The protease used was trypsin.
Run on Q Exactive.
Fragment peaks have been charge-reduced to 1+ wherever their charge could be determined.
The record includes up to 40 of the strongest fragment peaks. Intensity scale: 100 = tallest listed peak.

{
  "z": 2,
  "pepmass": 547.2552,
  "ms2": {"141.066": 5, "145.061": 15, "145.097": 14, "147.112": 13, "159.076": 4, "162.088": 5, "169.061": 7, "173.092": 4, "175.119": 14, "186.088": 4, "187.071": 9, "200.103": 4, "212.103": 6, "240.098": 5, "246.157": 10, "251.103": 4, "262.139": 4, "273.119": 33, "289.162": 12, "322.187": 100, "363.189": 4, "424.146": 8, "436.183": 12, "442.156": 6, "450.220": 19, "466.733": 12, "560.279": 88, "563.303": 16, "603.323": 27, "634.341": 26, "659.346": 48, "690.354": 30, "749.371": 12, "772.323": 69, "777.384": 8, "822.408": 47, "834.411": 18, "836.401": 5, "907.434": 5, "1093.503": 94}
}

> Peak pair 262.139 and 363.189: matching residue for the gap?
The step is 101.050; threonine (T) has residue mass 101.048 and matches it.

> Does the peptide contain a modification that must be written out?
No modifications to list.

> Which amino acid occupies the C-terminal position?
Residue: lysine (K).

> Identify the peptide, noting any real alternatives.
EGASDALSTDK (almost certain, 99%)

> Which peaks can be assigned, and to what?
y1 147.112 | a2 159.076 | b2-H2O 169.061 | b2 187.071 | b3-H2O 240.098 | y2 262.139 | y3 363.189 | b5-H2O 442.156 | y4 450.220 | y5 563.303 | y6 634.341 | y7 749.371 | y8 836.401 | y9 907.434 | precursor 1093.503

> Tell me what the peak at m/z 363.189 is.
Peak at m/z 363.189, assigned y3: the last 3 residues (TDK), charge 1+.

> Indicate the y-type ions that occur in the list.
y1, y2, y3, y4, y5, y6, y7, y8 and y9.